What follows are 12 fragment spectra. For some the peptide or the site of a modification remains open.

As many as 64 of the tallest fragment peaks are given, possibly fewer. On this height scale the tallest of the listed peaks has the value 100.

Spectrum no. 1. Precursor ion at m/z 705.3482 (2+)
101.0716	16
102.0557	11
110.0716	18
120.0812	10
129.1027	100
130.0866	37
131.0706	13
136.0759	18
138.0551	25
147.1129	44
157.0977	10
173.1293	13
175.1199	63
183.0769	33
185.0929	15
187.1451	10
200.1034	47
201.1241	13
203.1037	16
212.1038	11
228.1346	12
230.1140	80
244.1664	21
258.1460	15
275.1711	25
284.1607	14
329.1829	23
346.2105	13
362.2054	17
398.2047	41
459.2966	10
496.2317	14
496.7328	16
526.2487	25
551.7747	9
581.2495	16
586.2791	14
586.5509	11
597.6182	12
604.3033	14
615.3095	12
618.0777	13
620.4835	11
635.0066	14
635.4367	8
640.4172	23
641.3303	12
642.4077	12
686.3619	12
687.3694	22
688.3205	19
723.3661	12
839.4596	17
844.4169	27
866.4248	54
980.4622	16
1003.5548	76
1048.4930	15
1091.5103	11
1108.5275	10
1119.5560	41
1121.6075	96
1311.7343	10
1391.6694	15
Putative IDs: {"TTVQQEPLESGAK + a sodium ion in place of a proton (+21.982 Da) (site open)": "90%"}
Assignments: 101.0716 Imm-Q; 102.0557 Imm-E; 129.1027 y1-H2O+; 130.0866 y1-NH3+; 147.1129 y1+; 185.0929 b2-H2O+; 201.1241 y2-NH3+; 203.1037 b2+; 258.1460 y3-NH3+; 275.1711 y3+; 284.1607 b3-H2O+; 362.2054 y4+; 604.3033 y11++; 723.3661 y7+; 980.4622 y9+; 1048.4930 b9+; 1091.5103 y10-NH3+; 1108.5275 y10+

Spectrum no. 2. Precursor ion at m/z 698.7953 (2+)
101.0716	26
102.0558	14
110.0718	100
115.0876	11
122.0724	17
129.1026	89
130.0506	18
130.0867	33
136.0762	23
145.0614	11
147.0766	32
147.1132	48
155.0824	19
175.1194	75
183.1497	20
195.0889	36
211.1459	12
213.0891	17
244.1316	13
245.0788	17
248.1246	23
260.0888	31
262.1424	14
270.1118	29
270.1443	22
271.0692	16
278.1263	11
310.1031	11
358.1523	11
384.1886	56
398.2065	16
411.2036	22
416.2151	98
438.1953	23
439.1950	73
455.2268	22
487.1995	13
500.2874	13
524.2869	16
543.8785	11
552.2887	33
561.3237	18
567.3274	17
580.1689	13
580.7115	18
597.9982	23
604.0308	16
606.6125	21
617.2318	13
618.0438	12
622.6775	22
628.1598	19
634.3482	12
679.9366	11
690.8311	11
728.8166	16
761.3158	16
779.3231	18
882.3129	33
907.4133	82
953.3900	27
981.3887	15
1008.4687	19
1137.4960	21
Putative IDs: {"SGDETPGSEVPGDK with a sodium ion in place of a proton (+21.982 Da) (unlocalised)": "90%"}
Assignments: 102.0558 Imm-E; 129.1026 y1-H2O+; 130.0867 y1-NH3+; 145.0614 b2+; 147.1132 y1+; 244.1316 y2-H2O+; 260.0888 b3+; 262.1424 y2+; 270.1118 int(PGD); 398.2065 y4-H2O+; 416.2151 y4+; 882.3129 b9+; 907.4133 y9+; 953.3900 a10+; 981.3887 b10+; 1008.4687 y10+; 1137.4960 y11+

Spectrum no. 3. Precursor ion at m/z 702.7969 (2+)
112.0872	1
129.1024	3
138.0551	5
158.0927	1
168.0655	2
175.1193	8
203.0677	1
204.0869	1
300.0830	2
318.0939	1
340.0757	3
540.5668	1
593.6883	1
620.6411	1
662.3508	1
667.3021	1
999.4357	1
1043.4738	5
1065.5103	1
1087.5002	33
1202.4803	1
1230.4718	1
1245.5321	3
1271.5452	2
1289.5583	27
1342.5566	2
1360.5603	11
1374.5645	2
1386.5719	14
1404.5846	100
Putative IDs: {"DSDAGSSTPTTSTR with a sodium ion in place of a proton (+21.982 Da); the site is not settled": "40%"}
Assignments: 112.0872 Imm-R-NH3; 158.0927 y1-NH3+; 175.1193 y1+; 203.0677 b2+; 340.0757 b3+; 662.3508 y6+; 1065.5103 y11+; 1202.4803 a13+; 1230.4718 b13+; 1271.5452 y13-H2O+; 1289.5583 y13+; 1404.5846 prec+

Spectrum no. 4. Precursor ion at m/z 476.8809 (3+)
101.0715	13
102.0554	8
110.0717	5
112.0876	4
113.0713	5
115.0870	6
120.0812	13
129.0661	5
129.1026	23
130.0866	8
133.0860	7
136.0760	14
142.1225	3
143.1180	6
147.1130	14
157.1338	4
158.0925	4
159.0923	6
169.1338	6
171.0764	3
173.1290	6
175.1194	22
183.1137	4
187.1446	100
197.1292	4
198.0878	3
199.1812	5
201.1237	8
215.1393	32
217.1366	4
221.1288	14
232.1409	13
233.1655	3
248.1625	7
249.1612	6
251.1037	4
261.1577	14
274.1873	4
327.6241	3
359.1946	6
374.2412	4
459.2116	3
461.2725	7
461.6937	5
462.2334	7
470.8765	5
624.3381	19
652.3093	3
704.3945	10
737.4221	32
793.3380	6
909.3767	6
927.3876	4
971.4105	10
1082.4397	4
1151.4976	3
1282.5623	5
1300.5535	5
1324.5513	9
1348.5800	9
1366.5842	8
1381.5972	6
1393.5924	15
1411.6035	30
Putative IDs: {"QSLEASLAETEGR with a calcium ion in place of two protons (+37.947 Da); the site is not settled": "40%"}
Assignments: 101.0715 a1+; 102.0554 Imm-E; 112.0876 Imm-R-NH3; 158.0925 y1-NH3+; 175.1194 y1+; 198.0878 b2-H2O+; 232.1409 y2+; 462.2334 y4+; 470.8765 prec-H2O+++; 971.4105 y9+; 1082.4397 y10-H2O+; 1282.5623 y12-H2O+

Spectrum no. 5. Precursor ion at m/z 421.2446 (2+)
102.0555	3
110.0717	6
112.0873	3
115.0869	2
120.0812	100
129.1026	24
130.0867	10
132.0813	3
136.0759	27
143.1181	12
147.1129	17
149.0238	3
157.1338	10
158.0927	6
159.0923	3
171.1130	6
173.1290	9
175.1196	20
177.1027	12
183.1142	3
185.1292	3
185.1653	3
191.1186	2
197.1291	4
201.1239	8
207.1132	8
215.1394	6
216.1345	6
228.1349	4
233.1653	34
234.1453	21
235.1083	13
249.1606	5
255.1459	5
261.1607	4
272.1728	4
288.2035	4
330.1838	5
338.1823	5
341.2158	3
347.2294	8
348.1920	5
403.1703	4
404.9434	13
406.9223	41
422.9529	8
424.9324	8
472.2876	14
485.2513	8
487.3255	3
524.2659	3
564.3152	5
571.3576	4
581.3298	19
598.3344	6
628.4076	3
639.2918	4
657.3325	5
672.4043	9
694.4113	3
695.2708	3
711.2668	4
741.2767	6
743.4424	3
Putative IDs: {"FISFISK": "98%"}
Mods: none
Termini: one end was not made by the enzyme
Order taken from the database: none
Assignments: 120.0812 Imm-F; 129.1026 y1-H2O+; 130.0867 y1-NH3+; 147.1129 y1+; 216.1345 y2-H2O+; 233.1653 a2+; 234.1453 y2+; 261.1607 b2+; 330.1838 b3-H2O+; 347.2294 y3+; 348.1920 b3+; 581.3298 y5+; 694.4113 y6+

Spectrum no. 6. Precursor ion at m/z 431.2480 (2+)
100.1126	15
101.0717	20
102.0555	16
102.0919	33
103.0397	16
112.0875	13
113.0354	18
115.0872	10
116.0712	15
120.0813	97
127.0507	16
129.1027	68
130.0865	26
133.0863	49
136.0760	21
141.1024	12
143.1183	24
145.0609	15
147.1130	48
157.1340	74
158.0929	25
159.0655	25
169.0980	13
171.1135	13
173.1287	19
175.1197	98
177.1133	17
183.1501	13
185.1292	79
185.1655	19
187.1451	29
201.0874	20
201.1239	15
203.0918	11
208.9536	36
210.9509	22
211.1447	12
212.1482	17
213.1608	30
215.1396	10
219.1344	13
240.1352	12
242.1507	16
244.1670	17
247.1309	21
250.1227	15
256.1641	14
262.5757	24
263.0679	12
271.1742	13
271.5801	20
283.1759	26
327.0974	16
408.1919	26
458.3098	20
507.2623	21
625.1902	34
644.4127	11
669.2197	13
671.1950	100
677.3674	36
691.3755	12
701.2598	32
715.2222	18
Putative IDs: {"LAAVVSACK": "99%"}
Mods: none
Order taken from the database: L1-A2, S6-A7
Assignments: 129.1027 y1-H2O+; 130.0865 y1-NH3+; 147.1130 y1+; 157.1340 a2+; 185.1292 b2+; 242.1507 int(AAV); 250.1227 y2+; 256.1641 b3+; 408.1919 y4+; 507.2623 y5+; 677.3674 y7+

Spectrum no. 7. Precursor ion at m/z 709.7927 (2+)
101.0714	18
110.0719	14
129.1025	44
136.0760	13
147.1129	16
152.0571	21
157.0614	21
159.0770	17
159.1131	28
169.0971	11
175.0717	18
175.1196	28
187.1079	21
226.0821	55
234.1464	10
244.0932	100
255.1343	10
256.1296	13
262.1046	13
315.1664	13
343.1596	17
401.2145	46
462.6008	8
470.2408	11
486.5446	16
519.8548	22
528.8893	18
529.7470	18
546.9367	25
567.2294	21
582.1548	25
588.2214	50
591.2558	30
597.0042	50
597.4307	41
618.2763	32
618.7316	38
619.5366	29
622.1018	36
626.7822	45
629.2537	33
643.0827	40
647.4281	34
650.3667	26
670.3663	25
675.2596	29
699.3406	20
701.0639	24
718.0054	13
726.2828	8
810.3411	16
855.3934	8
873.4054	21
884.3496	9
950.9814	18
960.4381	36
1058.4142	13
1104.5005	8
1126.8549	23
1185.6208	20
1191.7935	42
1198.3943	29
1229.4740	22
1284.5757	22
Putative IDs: {"SSSVSSSAASS[Phospho]PER": "95%"}
Mods: phosphorylation on S11
Order taken from the database: S7-A8, A9-S11, P12-E13
Assignments: 157.0614 b2-H2O+; 175.0717 b2+; 175.1196 y1+; 244.0932 b3-H2O+; 262.1046 b3+; 343.1596 b4-H2O+; 401.2145 y3+; 470.2408 y4-H3PO4+; 699.3406 y7-H3PO4+; 726.2828 y6+; 873.4054 y9-H3PO4+; 884.3496 y8+; 960.4381 y10-H3PO4+; 1058.4142 y10+

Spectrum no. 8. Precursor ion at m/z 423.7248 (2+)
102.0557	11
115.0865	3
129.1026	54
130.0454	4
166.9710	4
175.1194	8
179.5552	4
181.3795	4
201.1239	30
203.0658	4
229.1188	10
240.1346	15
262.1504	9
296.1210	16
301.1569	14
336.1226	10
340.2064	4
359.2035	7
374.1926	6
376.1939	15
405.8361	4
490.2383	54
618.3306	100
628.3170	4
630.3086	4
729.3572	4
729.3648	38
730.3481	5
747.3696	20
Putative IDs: {"VEKNNSR": "99%"}
Mods: none
Termini: one end was not made by the enzyme
Order taken from the database: none
Assignments: 102.0557 Imm-E; 175.1194 y1+; 201.1239 a2+; 229.1188 b2+; 262.1504 y2+; 301.1569 y5-NH3++; 374.1926 y6++; 376.1939 y3+; 490.2383 y4+; 618.3306 y5+; 729.3648 y6-H2O+; 730.3481 y6-NH3+; 747.3696 y6+

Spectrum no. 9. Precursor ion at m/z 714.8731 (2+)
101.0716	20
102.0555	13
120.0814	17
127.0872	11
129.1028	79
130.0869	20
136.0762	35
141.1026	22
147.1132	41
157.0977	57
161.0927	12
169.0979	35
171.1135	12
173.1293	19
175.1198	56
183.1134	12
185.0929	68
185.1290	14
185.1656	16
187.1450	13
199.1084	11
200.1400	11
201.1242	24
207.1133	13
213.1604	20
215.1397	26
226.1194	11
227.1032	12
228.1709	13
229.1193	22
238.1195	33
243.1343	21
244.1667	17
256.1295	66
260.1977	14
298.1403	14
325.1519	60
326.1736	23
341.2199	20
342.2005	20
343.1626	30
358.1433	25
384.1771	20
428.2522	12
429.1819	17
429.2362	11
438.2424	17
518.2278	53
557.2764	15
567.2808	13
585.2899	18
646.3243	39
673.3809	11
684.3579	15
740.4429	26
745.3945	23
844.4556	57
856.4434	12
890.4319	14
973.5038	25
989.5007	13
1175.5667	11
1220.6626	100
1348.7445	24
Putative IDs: {"SPASIEVVKPMEAA": "99%"}
Mods: none
Termini: one end was not made by the enzyme
Order taken from the database: S1-P2, P10-E12
Assignments: 102.0555 Imm-E; 157.0977 a2+; 161.0927 y2+; 185.0929 b2+; 238.1195 b3-H2O+; 256.1295 b3+; 325.1519 b4-H2O+; 342.2005 int(IEV); 343.1626 b4+; 358.1433 int(PME); 429.1819 int(PMEA); 429.2362 int(SIEV); 518.2278 y5+; 567.2808 b6-H2O+; 585.2899 b6+; 646.3243 y6+; 684.3579 b7+; 745.3945 y7+; 844.4556 y8+; 973.5038 y9+

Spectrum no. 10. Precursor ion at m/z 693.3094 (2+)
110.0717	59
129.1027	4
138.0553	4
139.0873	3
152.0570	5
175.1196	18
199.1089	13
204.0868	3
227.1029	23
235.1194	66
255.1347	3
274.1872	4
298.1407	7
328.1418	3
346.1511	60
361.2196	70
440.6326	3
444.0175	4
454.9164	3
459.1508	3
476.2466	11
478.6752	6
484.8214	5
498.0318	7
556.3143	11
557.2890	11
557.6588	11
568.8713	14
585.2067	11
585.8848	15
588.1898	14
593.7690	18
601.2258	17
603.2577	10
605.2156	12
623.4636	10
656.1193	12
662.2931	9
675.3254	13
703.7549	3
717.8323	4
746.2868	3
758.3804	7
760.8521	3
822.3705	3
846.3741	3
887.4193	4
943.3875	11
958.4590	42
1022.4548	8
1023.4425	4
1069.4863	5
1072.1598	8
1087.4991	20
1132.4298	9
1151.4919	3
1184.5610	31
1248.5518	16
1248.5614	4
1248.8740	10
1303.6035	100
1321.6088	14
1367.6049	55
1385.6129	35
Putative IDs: {"HPEAEM[Oxidation]AQN[Deamidated]SVR": "99%"}
Mods: oxidation on M6 and deamidation on N9
Order taken from the database: A4-E5, M6-Q8
Assignments: 110.0717 Imm-H; 175.1196 y1+; 235.1194 b2+; 274.1872 y2+; 298.1407 int(PEA); 346.1511 b3-H2O+; 361.2196 y3+; 476.2466 y4+; 758.3804 y7-CH4SO+; 822.3705 y7+; 846.3741 b8-CH4SO+; 887.4193 y8-CH4SO+; 958.4590 y9-CH4SO+; 1022.4548 y9+; 1087.4991 y10-CH4SO+; 1151.4919 y10+; 1184.5610 y11-CH4SO+; 1248.5518 y11+; 1385.6129 prec+

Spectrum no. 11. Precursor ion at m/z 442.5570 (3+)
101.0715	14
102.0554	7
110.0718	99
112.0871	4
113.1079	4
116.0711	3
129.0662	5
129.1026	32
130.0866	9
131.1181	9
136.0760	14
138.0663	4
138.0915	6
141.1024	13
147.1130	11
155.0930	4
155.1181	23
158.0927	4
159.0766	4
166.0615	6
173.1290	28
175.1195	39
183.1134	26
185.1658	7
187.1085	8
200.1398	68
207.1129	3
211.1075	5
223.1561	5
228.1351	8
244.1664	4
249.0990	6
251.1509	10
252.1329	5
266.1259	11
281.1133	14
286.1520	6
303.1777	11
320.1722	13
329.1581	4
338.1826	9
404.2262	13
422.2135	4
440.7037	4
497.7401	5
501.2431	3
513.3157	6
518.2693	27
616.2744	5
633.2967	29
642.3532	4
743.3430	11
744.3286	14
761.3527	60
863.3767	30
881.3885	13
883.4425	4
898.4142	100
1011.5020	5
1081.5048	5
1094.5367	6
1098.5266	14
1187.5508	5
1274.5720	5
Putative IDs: {"NLSIHQDNTQR": "99%"}
Mods: none
Termini: one end was not made by the enzyme
Order taken from the database: N1-L2
Assignments: 101.0715 Imm-Q; 110.0718 Imm-H; 112.0871 Imm-R-NH3; 158.0927 y1-NH3+; 175.1195 y1+; 200.1398 a2+; 211.1075 b2-NH3+; 223.1561 int(IH-CO); 228.1351 b2+; 251.1509 int(IH); 266.1259 int(HQ); 286.1520 y2-NH3+; 303.1777 y2+; 338.1826 b6-H2O++; 404.2262 y3+; 440.7037 y7-H2O++; 497.7401 y8-NH3++; 501.2431 y4-NH3+; 518.2693 y4+; 616.2744 y5-NH3+; 633.2967 y5+; 743.3430 y6-H2O+; 744.3286 y6-NH3+; 761.3527 y6+; 881.3885 y7-NH3+; 898.4142 y7+; 1011.5020 y8+; 1081.5048 y9-NH3+; 1098.5266 y9+

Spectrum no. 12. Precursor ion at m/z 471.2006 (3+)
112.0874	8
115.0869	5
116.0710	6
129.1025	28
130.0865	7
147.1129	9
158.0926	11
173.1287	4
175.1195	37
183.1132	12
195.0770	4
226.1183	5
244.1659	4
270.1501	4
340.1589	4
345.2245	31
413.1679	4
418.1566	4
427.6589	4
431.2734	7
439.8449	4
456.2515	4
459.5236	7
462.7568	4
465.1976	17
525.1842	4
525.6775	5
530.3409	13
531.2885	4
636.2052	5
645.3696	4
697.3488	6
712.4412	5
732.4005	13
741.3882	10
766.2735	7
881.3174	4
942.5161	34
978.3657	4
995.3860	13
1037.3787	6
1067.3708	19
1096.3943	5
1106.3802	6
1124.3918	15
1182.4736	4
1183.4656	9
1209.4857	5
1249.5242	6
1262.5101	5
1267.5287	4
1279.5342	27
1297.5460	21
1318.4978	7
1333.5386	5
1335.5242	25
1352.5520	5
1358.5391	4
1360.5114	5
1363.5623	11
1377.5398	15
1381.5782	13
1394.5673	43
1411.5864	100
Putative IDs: none found

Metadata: The sample is from Homo sapiens. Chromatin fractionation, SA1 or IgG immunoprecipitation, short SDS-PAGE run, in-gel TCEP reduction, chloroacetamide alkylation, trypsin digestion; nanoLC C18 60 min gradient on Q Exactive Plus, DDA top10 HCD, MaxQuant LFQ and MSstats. The proteins underwent trypsin digestion. Processing: isotope clusters collapsed and converted to charge 1; other peaks left as measured.